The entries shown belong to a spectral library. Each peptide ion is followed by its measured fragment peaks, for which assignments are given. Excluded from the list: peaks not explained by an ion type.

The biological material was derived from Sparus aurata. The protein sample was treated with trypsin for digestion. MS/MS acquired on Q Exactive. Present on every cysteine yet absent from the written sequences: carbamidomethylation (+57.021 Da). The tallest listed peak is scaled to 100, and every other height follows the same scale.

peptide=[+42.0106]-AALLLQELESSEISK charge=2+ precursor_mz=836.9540
185.092	16	b2
217.117	9	y2-NH3
234.144	16	y2
270.180	26	a3
298.175	100	b3
298.212	9	int ALL
411.258	45	b4
524.341	19	b5
779.375	12	y7
892.451	13	y8
1021.503	12	y9
1262.651	10	y11
Est. probability: 99%

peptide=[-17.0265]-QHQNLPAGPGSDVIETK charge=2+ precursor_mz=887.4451
129.101	20	y1-H2O
130.085	5	y1-NH3
147.112	10	y1
221.102	8	a2
248.158	14	y2
249.097	30	b2
339.200	14	int LPAG
359.189	11	y3-H2O
377.154	41	b3
463.202	21	a4
490.286	7	y4
491.196	93	b4
576.286	22	a5
589.356	9	y5
604.279	81	b5
878.437	7	precursor-H2O^2
945.481	14	y9
1002.506	28	y10
1170.593	100	y12
Est. probability: 99%